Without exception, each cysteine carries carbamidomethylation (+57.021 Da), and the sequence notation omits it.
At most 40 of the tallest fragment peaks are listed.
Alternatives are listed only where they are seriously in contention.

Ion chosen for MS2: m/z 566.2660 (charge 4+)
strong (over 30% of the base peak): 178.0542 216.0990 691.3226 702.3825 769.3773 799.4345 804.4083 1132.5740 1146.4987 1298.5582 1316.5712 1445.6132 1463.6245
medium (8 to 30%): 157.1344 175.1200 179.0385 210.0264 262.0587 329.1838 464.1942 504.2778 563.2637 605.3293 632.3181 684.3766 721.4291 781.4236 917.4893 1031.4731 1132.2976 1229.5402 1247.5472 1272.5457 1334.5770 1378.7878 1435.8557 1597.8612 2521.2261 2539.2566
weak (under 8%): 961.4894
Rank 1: NRDFVHFDDTSEPPTETVR, 99%
Chemical formula: C97H144N28O35; Mass error: +0.0 ppm; Matched intensity: 55%; Bond coverage: 11 of 18; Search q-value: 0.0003; Protein match: Alpha-2-macroglobulin (A2M, Q7SIH1); Location: 716-734; Precursor neutral mass: 2261.035 Da; Order not shown by the fragments: N1-V5, F7-D8, E16-V18
Peak annotations:
y1 175.12
y4 504.28
y5 605.33
y6 702.38
y7 799.43
b5 632.32
b6 769.38
b8 1031.47
b9 1146.50
b10 1247.55
b11 1334.58
b12 1463.62
y6-H2O 684.38
y7-H2O 781.42
b10-H2O 1229.54
b11-H2O 1316.57
b12-H2O 1445.61

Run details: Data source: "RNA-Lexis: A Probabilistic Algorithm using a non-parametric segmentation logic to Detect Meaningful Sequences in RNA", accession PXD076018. The biological material was derived from Homo sapiens. Digestion protease: trypsin. Mass spectrometer used: Orbitrap Exploris 480. These are deconvoluted peaks, so an ion of higher charge, the precursor included, can appear at its 1+ m/z.